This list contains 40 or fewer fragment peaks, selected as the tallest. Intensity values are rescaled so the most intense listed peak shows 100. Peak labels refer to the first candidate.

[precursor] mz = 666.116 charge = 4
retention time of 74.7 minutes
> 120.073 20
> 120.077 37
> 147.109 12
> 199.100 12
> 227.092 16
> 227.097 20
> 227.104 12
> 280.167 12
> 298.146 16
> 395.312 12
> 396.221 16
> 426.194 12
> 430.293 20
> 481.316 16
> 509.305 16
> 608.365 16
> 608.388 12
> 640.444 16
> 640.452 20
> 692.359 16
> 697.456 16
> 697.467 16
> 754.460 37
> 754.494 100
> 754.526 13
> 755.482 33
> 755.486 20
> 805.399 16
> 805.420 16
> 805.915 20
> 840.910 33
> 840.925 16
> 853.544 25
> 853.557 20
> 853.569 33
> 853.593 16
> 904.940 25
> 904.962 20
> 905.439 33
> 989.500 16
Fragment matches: 640.444 y6; 697.456 y7 +G; 754.494 y8 +G; 853.557 y9 +V; 989.500 b10; 692.359 b14²⁺; 805.399 b16²⁺ +PE; 840.910 b17²⁺ +A; 904.940 b18²⁺ +Q; 905.439 b18²⁺ 13C
Interpretation: FSGGSHGFVIGHVTPEAQVGGPIALVK
Confidence in the match: 90%
Elemental formula: C122H189N33O34; Monoisotopic mass: 2660.4075 Da; Share of listed intensity explained: 34%; Cleavages seen: 8 of 26; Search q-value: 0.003; Organism: Chlamydomonas reinhardtii; Measured neutral mass: 2660.435 Da; Order not shown by the fragments: F1-I10, G11-T14, P15-E16, P22-K27

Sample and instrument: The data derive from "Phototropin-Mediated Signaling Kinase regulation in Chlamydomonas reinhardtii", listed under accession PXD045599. Species sampled: Chlamydomonas reinhardtii. Digestion protease: trypsin. Acquisition was done on TripleTOF 5600.